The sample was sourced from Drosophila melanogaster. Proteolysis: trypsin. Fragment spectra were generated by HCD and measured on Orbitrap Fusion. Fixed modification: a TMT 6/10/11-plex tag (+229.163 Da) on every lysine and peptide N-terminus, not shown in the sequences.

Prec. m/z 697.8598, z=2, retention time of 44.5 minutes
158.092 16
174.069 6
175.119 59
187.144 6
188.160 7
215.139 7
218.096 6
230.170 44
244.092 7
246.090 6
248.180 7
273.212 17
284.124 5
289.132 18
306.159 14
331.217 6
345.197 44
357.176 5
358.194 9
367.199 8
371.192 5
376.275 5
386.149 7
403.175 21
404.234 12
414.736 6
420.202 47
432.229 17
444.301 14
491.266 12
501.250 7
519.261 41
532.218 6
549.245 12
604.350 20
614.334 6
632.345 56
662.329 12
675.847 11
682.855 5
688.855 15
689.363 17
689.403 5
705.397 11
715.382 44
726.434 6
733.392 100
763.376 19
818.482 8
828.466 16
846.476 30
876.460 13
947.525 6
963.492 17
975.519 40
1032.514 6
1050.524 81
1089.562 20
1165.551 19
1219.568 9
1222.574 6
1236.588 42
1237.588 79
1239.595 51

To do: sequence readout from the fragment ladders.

The precursor ion at m/z 697.8598 carries charge 2+, so its neutral mass is 1393.705 Da.

y ions read from the C-terminal end; the starting point is water plus a proton (19.018):
y1 175.119: +156.101 = R
y2 306.159: +131.040 = M
y3 420.202: +114.043 = N
y4 549.245: +129.043 = E
y5 662.329: +113.084 = L/I
y6 763.376: +101.047 = T
y7 876.460: +113.084 = L/I
y8 963.492: +87.032 = S
y9 1050.524: +87.032 = S
From: last y ion; to: whole peptide (MH+); difference: 344.19 = D with the terminal +229.16

b ladder (N-terminus first), start = proton (1.007):
b1 345.197: +344.190 = D with the terminal +229.16
b2 432.229: +87.032 = S
b3 519.261: +87.032 = S
b4 632.345: +113.084 = L/I
b5 733.392: +101.047 = T
b6 846.476: +113.084 = L/I
b7 975.519: +129.043 = E
b8 1089.562: +114.043 = N
Last b ion to MH+ minus water: 287.14 = perhaps M + R, or T + W (order unknown)

The peptide that matches is DSSLTIENMR, with a calculated mass of 1393.707 Da. The ladders do not distinguish L from I.

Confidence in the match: almost certain, 99%
Fragment matches:
- y1-NH3, 158.092
- y1, 175.119
- internal LT-CO, 187.144
- internal LT, 215.139
- internal NM-CO, 218.096
- intact tag, 230.170
- internal EN, 244.092
- internal NM, 246.090
- y2-NH3, 289.132
- y2, 306.159
- b1, 345.197
- internal IEN, 357.176
- y3-NH3, 403.175
- a2, 404.234
- y3, 420.202
- b2, 432.229
- a3, 491.266
- b3-H2O, 501.250
- b3, 519.261
- y4-NH3, 532.218
- y4, 549.245
- a4, 604.350
- b4-H2O, 614.334
- b4, 632.345
- y5, 662.329
- precursor-H2O^2, 688.855
- precursor-H2O^2 M+1, 689.363
- a5, 705.397
- b5-H2O, 715.382
- b5, 733.392
- y6, 763.376
- a6, 818.482
- b6-H2O, 828.466
- b6, 846.476
- y7, 876.460
- a7, 947.525
- y8, 963.492
- b7, 975.519
- y9-H2O, 1032.514
- y9, 1050.524
- b8, 1089.562